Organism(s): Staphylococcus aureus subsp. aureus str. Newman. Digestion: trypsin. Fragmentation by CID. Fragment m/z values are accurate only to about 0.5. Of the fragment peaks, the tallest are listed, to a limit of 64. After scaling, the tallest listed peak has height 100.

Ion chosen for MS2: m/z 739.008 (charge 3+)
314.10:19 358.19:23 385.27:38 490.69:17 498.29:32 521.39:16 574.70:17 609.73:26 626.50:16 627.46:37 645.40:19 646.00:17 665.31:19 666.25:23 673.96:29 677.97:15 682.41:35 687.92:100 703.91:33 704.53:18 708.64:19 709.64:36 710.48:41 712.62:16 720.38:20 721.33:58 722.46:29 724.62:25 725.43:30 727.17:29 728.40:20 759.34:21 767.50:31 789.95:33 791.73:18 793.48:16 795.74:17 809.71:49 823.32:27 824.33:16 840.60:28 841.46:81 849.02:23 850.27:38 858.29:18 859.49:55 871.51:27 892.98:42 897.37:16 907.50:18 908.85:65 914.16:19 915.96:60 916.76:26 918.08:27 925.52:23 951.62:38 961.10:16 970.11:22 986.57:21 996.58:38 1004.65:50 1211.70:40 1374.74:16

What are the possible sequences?
FEELYNEASQYVDELAER(+10.01)
Probability correct: 0.99

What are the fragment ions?
385.27 is y3, 498.29 is y4, 627.46 is y5, 841.46 is y7, 1004.65 is y8, 646.00 is y11 2+, 710.48 is y12 2+, 767.50 is y13 2+, 849.02 is y14 2+, 970.11 is y16 2+, 682.41 is b5, 925.52 is b7, 996.58 is b8, 1211.70 is b10, 1374.74 is b11, 687.92 is b11 2+, 859.49 is b14 2+, 915.96 is b15 2+, 951.62 is b16 2+, 725.43 is y6-NH3, 986.57 is y8-H2O, 961.10 is y16-H2O 2+

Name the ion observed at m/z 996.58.
The peak at m/z 996.58 is assigned to b8, which represents the first 8 residues (FEELYNEA), charge 1+.

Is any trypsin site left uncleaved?
It has none.

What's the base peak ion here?
m/z 687.92 represents b11 2+, namely the first 11 residues (FEELYNEASQY), charge 2+.